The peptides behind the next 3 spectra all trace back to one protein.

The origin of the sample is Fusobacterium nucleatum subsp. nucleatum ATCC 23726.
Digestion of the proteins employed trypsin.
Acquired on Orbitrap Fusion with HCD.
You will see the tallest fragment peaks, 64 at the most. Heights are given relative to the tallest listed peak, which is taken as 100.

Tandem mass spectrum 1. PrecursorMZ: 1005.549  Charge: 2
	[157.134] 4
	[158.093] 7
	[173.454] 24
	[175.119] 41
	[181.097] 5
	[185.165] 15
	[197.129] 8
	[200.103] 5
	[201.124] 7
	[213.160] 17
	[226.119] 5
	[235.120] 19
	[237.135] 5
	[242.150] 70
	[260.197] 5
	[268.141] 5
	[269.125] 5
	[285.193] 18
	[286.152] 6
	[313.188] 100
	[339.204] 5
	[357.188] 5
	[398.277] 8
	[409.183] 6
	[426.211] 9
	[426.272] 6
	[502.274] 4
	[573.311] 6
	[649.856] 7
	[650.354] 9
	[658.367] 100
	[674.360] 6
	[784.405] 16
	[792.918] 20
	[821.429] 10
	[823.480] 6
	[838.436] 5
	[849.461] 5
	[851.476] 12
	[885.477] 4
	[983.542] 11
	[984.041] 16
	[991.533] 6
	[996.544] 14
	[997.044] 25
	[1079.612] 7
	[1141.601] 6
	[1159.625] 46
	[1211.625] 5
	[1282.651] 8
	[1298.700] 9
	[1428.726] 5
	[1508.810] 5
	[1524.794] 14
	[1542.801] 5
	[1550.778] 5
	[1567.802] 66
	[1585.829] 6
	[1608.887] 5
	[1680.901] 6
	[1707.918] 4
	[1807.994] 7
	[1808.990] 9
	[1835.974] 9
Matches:
1. GAIAIPGDRPAGIFTAGAAQR (0.99)
Matched peaks:
	[157.134] 4 <?>
	[158.093] 7 <y1-NH3>
	[173.454] 24 <?>
	[175.119] 41 <y1>
	[181.097] 5 <?>
	[185.165] 15 <?>
	[197.129] 8 <?>
	[200.103] 5 <internal AQ>
	[201.124] 7 <?>
	[213.160] 17 <?>
	[226.119] 5 <internal PAG>
	[235.120] 19 <?>
	[237.135] 5 <?>
	[242.150] 70 <b3>
	[260.197] 5 <?>
	[268.141] 5 <?>
	[269.125] 5 <?>
	[285.193] 18 <a4>
	[286.152] 6 <y2-NH3>
	[313.188] 100 <b4>
	[339.204] 5 <internal AIPG>
	[357.188] 5 <y3-NH3>
	[398.277] 8 <a5>
	[409.183] 6 <?>
	[426.211] 9 <internal PGDR>
	[426.272] 6 <b5>
	[502.274] 4 <y5>
	[573.311] 6 <y6>
	[649.856] 7 <y13-NH3++>
	[650.354] 9 <y13-NH3++ isotope>
	[658.367] 100 <y13++>
	[674.360] 6 <y7>
	[784.405] 16 <y16-NH3++>
	[792.918] 20 <y16++>
	[821.429] 10 <y8>
	[823.480] 6 <a9>
	[838.436] 5 <?>
	[849.461] 5 <y17++>
	[851.476] 12 <b9>
	[885.477] 4 <?>
	[983.542] 11 <?>
	[984.041] 16 <?>
	[991.533] 6 <y10>
	[996.544] 14 <prec-H2O++>
	[997.044] 25 <prec-NH3++>
	[1079.612] 7 <?>
	[1141.601] 6 <?>
	[1159.625] 46 <y12>
	[1211.625] 5 <?>
	[1282.651] 8 <?>
	[1298.700] 9 <y13-NH3>
	[1428.726] 5 <?>
	[1508.810] 5 <?>
	[1524.794] 14 <?>
	[1542.801] 5 <?>
	[1550.778] 5 <?>
	[1567.802] 66 <y16-NH3>
	[1585.829] 6 <?>
	[1608.887] 5 <?>
	[1680.901] 6 <?>
	[1707.918] 4 <b19>
	[1807.994] 7 <a20>
	[1808.990] 9 <a20 isotope>
	[1835.974] 9 <b20>

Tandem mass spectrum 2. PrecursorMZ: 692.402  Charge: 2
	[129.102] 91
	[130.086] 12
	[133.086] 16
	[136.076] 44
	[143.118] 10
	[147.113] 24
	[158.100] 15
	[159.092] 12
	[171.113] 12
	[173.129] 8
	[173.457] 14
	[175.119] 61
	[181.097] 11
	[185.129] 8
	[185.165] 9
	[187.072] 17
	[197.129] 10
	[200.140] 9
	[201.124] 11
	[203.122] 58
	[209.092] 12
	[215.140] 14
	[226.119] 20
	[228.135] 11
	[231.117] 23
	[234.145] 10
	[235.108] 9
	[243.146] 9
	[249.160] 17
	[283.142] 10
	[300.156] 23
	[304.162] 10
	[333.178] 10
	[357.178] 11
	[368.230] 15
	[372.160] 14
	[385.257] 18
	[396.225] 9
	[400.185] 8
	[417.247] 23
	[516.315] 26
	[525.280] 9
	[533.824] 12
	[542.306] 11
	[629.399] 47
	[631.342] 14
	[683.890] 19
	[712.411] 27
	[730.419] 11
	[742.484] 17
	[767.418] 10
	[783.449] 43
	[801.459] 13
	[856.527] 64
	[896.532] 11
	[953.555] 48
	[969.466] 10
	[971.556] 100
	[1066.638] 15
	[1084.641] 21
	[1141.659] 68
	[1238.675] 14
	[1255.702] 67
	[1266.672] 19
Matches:
1. KNGIDNILVIER (0.99)
Matched peaks:
	[129.102] 91 <?>
	[130.086] 12 <?>
	[133.086] 16 <?>
	[136.076] 44 <?>
	[143.118] 10 <internal GI-CO>
	[147.113] 24 <?>
	[158.100] 15 <?>
	[159.092] 12 <?>
	[171.113] 12 <internal GI>
	[173.129] 8 <?>
	[173.457] 14 <?>
	[175.119] 61 <y1>
	[181.097] 11 <?>
	[185.129] 8 <?>
	[185.165] 9 <?>
	[187.072] 17 <?>
	[197.129] 10 <?>
	[200.140] 9 <internal NI-CO>
	[201.124] 11 <?>
	[203.122] 58 <?>
	[209.092] 12 <?>
	[215.140] 14 <?>
	[226.119] 20 <b2-NH3>
	[228.135] 11 <internal NI>
	[231.117] 23 <?>
	[234.145] 10 <?>
	[235.108] 9 <?>
	[243.146] 9 <b2>
	[249.160] 17 <?>
	[283.142] 10 <b3-NH3>
	[300.156] 23 <?>
	[304.162] 10 <y2>
	[333.178] 10 <?>
	[357.178] 11 <?>
	[368.230] 15 <?>
	[372.160] 14 <?>
	[385.257] 18 <?>
	[396.225] 9 <b4-NH3>
	[400.185] 8 <internal NGID>
	[417.247] 23 <y3>
	[516.315] 26 <y4>
	[525.280] 9 <?>
	[533.824] 12 <?>
	[542.306] 11 <?>
	[629.399] 47 <y5>
	[631.342] 14 <?>
	[683.890] 19 <prec-NH3++>
	[712.411] 27 <?>
	[730.419] 11 <?>
	[742.484] 17 <y6>
	[767.418] 10 <?>
	[783.449] 43 <?>
	[801.459] 13 <?>
	[856.527] 64 <y7>
	[896.532] 11 <?>
	[953.555] 48 <?>
	[969.466] 10 <?>
	[971.556] 100 <y8>
	[1066.638] 15 <y9-H2O>
	[1084.641] 21 <y9>
	[1141.659] 68 <y10>
	[1238.675] 14 <y11-NH3>
	[1255.702] 67 <y11>
	[1266.672] 19 <?>

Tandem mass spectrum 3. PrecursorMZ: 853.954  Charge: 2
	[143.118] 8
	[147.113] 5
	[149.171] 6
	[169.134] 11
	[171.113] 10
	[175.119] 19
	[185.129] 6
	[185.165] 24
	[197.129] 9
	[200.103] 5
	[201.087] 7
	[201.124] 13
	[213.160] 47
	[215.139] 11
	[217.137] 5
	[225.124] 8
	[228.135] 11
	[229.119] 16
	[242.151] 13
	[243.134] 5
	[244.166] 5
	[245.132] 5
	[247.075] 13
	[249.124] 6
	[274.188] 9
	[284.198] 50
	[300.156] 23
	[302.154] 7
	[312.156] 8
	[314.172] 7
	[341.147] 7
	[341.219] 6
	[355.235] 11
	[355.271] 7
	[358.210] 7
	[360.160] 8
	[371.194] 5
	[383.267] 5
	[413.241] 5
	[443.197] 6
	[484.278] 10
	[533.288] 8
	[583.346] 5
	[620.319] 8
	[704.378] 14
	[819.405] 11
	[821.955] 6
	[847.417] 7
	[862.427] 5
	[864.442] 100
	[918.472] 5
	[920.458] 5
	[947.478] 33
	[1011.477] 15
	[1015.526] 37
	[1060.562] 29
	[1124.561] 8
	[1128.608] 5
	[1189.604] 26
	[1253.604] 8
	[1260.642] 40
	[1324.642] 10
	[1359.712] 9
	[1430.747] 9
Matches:
1. VLAVAELM[+15.9949]PFSGGLMR (0.99)
Matched peaks:
	[143.118] 8 <?>
	[147.113] 5 <?>
	[149.171] 6 <?>
	[169.134] 11 <?>
	[171.113] 10 <?>
	[175.119] 19 <y1>
	[185.129] 6 <?>
	[185.165] 24 <a2>
	[197.129] 9 <?>
	[200.103] 5 <?>
	[201.087] 7 <?>
	[201.124] 13 <?>
	[213.160] 47 <b2>
	[215.139] 11 <?>
	[217.137] 5 <?>
	[225.124] 8 <?>
	[228.135] 11 <internal GGL>
	[229.119] 16 <?>
	[242.151] 13 <internal AVA>
	[243.134] 5 <?>
	[244.166] 5 <?>
	[245.132] 5 <?>
	[247.075] 13 <?>
	[249.124] 6 <?>
	[274.188] 9 <?>
	[284.198] 50 <b3>
	[300.156] 23 <internal VAE>
	[302.154] 7 <internal GLM>
	[312.156] 8 <?>
	[314.172] 7 <internal AEL>
	[341.147] 7 <?>
	[341.219] 6 <?>
	[355.235] 11 <internal LAVA>
	[355.271] 7 <a4>
	[358.210] 7 <?>
	[360.160] 8 <?>
	[371.194] 5 <internal AVAE>
	[383.267] 5 <b4>
	[413.241] 5 <internal VAEL>
	[443.197] 6 <?>
	[484.278] 10 <?>
	[533.288] 8 <y5>
	[583.346] 5 <b6>
	[620.319] 8 <y6>
	[704.378] 14 <?>
	[819.405] 11 <?>
	[821.955] 6 <prec-CH4SO++>
	[847.417] 7 <y8-NH3>
	[862.427] 5 <?>
	[864.442] 100 <y8>
	[918.472] 5 <?>
	[920.458] 5 <?>
	[947.478] 33 <y9-CH4SO>
	[1011.477] 15 <y9>
	[1015.526] 37 <?>
	[1060.562] 29 <y10-CH4SO>
	[1124.561] 8 <y10>
	[1128.608] 5 <?>
	[1189.604] 26 <y11-CH4SO>
	[1253.604] 8 <y11>
	[1260.642] 40 <y12-CH4SO>
	[1324.642] 10 <y12>
	[1359.712] 9 <y13-CH4SO>
	[1430.747] 9 <y14-CH4SO>

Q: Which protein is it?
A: Pyridine nucleotide-disulfide oxidoreductase (HMPREF0397_0780, D5RC45).

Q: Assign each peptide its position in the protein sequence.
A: KNGIDNILVIER (25-36), GAIAIPGDRPAGIFTAGAAQR (125-145), VLAVAELMPFSGGLMR (181-196).

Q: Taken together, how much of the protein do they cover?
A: Sequence coverage is 12% (49 of 421 residues).